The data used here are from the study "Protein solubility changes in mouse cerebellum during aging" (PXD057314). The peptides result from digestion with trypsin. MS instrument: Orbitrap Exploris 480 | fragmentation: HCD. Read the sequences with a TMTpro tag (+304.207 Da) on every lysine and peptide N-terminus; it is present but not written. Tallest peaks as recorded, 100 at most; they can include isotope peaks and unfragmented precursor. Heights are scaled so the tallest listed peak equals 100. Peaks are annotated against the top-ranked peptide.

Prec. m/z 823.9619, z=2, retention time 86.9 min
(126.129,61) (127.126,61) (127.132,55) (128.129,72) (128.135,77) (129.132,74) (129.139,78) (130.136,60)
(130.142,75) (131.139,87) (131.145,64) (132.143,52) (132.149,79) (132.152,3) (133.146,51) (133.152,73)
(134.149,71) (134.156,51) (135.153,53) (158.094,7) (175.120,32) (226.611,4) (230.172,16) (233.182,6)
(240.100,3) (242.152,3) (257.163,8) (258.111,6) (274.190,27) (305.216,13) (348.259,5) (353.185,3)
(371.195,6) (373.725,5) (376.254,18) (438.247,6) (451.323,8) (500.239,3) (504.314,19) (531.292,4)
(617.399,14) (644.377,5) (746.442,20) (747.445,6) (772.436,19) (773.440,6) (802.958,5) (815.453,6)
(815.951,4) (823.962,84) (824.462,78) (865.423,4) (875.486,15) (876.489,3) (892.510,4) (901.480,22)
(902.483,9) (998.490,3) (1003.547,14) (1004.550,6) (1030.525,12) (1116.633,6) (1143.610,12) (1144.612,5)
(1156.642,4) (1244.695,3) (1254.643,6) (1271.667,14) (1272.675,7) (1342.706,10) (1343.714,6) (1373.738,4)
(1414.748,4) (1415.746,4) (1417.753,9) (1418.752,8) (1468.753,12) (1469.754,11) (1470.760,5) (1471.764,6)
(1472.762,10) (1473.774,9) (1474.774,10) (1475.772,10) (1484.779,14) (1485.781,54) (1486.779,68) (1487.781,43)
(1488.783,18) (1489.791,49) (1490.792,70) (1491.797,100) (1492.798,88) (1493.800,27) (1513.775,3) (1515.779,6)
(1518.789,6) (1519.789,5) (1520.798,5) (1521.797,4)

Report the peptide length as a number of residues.
Its length is 11 residues.

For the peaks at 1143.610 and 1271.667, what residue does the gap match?
Spacing 128.057 -> glutamine (Q), residue mass 128.059.

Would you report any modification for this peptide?
Negative.

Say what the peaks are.
y1 +R	175.120
y2 +V	274.190
y4 +QE	531.292
y5 +L	644.377
y6 +Q	772.436
y7 +E	901.480
y8 +E	1030.525
y9 +L	1143.610
y10 +Q	1271.667
b1 +A	376.254
b2 +Q	504.314
b3 +L	617.399
b4 +E	746.442
b5 +E	875.486
b6 +Q	1003.547
b7 +L	1116.633
b8 +Q	1244.695
b9 +E	1373.738
y1-NH3	158.094
y2-NH3	257.163
y10-NH3	1254.643
a1	348.259
precursor-NH3(2+)	815.453
precursor(2+)	823.962
internal-QLE-H2O	353.185
internal-QLE	371.195
internal-QLEE	500.239
cleaved tag	305.216
tag reporter	126.129
tag reporter	127.126
tag reporter	127.132
tag reporter	128.129
tag reporter	128.135
tag reporter	129.132
tag reporter	129.139
tag reporter	130.136
tag reporter	130.142
tag reporter	131.139
tag reporter	131.145
tag reporter	132.143
tag reporter	132.149
tag reporter	132.152
tag reporter	133.146
tag reporter	133.152
tag reporter	134.149
tag reporter	134.156
tag reporter	135.153
b4 iso1	747.445
y6 iso1	773.440
precursor-NH3(2+) iso1	815.951
precursor(2+) iso1	824.462
b5 iso1	876.489
y7 iso1	902.483
b6 iso1	1004.550
y9 iso1	1144.612
y10 iso1	1272.675

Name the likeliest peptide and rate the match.
AQLEEQLQEVR
Probability correct: 0.99

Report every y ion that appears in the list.
y1, y2, y4, y5, y6, y7, y8, y9 and y10.

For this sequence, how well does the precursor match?
The m/z should be 823.9553 in theory, so the error is +8.0 ppm.

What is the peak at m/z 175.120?
The signal at m/z 175.120 corresponds to y1, namely the last residue (R), charge 1+.

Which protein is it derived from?
Epidermal growth factor receptor substrate 15 (Eps15, P42567), residues 406 to 416.